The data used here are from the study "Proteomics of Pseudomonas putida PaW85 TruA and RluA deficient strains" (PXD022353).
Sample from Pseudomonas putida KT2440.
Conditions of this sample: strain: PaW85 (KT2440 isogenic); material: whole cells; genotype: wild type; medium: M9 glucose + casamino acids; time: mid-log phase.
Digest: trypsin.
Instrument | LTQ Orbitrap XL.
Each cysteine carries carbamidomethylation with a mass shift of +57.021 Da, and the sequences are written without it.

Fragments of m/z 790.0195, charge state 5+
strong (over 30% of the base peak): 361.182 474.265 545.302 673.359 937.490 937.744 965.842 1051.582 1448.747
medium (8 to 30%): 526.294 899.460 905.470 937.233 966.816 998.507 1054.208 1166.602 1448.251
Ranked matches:
1) SLEAVLDGFKGERFEAPGLAIDLTHIDPPALQALADR, 60%
2) something else, 40%
Precursor neutral mass: 3945.061 Da
Identified fragments: 361.182 = y3, 474.265 = y4, 545.302 = y5, 673.359 = y6, 1051.582 = y10, 526.294 = y10²⁺, 1166.602 = y11, 1448.251 = b27²⁺, 965.842 = b27³⁺, 1054.208 = b30³⁺, 1448.747 = b27²⁺ isotope